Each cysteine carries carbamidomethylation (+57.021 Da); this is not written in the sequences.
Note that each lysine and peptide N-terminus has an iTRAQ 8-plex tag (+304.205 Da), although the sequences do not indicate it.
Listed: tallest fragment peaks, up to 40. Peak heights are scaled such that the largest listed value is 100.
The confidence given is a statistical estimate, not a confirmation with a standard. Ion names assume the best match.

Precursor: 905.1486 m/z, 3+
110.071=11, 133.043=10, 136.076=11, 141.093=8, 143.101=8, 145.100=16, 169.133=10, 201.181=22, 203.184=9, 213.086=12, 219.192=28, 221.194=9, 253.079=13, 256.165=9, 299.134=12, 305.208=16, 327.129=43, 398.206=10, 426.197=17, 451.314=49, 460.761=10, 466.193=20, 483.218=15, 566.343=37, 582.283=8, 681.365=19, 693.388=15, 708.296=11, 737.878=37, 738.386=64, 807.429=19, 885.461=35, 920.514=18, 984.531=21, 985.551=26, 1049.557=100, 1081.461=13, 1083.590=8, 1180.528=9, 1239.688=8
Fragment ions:
int PD 213.09
int VGV 256.17
int PDN 327.13
int PDNV 426.20
y1 451.31
int PDNVG 483.22
y2 566.34
int PDNVGV 582.28
y3 681.37
b4 693.39
y4 738.39
b5 807.43
y5 885.46
b6 920.51
y6 984.53
b7 1049.56
y7 1083.59
y9 1239.69
Interpretation: GM(+15.99)ALNLEPDNVGVVVFGN(+0.98)DK
Estimated confidence: confident, 99%
Modified residues: oxidation on M2 and deamidation on N18 | Chemical formula: C105[13C]14H193N29[15N]2O38S | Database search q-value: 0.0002 | Observed mass: 2712.424 Da | Residues whose order the peaks leave open: G1-L4, P8-V11, G12-V13

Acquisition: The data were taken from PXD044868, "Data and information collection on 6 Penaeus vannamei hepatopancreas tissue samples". Organism: Penaeus vannamei. Conditions of this sample: material: hepatopancreas; treatment: white spot syndrome virus infection; time: 12 h post infection. Digestion enzyme: trypsin. Acquisition instrument: Q Exactive HF.